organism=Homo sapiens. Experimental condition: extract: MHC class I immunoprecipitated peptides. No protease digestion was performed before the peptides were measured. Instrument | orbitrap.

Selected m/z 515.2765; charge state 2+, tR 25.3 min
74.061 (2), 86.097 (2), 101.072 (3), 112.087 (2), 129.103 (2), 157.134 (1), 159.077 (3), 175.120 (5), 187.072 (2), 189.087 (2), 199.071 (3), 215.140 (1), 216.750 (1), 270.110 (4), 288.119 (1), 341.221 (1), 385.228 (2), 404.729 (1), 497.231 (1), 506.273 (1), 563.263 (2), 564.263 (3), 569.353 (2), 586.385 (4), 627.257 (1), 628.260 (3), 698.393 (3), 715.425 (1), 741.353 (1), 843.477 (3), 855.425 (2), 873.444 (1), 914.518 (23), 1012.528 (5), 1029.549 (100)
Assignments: y1 +R (175.120), y5 (586.385), y6 +E (715.425), y7 +Q (843.477), y8 +A (914.518), b2 +DA (187.072), b8 (855.425), y3-NH3 (385.228), y5-NH3 (569.353), y6-NH3 (698.393), a2 (159.077), p-H2O 2+ (506.273), p (1029.549), imm. L/I (86.097), imm. Q (101.072), imm. R-NH3 (112.087)
Ranked matches:
1) DAQEALARR - confident, 99%
PTMs: none; Chemical formula: C41H72N16O15; Calculated mass: 1028.5363 Da; Explained intensity: 82%; Cleavages seen: 5 of 8; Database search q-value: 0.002; Protein's organism: Homo sapiens; Observed mass: 1028.538 Da; Order not fixed by the main ion series: A5-R8